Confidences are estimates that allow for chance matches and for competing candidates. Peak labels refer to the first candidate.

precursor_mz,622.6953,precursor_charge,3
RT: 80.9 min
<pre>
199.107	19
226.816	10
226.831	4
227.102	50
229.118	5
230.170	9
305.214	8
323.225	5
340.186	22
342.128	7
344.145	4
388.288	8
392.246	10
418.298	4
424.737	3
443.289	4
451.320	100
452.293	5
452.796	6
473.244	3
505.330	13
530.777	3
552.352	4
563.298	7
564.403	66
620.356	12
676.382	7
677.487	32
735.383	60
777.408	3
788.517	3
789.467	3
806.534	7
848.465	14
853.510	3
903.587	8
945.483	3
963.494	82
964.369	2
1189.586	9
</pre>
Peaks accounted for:
451.320,y1
564.403,y2
677.487,y3
806.534,y4
903.587,y5
452.293,y5++
392.246,b1
505.330,b2
620.356,b3
735.383,b4
848.465,b5
963.494,b6
1189.586,b8
788.517,y4-H2O
443.289,y5-H2O++
945.483,b6-H2O
199.107,int PE-CO
227.102,int PE
229.118,int LD
340.186,int PEL
342.128,int DPE
344.145,int LDD
305.214,intact tag
452.796,y5++ 13C
Proposed peptide: (+304.21)-SLDDLDPELIK(+304.21) - 65%; (+304.21)-SLDDLDPELLK(+304.21) - 35%
Leucine and isoleucine cannot be told apart here.

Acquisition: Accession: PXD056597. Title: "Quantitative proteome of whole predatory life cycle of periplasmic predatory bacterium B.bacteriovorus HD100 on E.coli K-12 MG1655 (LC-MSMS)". Biological source: Bdellovibrio bacteriovorus HD100. Recorded for this sample: strain: HD100 and K-12 MG1655; material: cell pellet; genotype: wild type; medium: Ca/HEPES buffer. The protease used was trypsin. Source instrument: Orbitrap Fusion Lumos.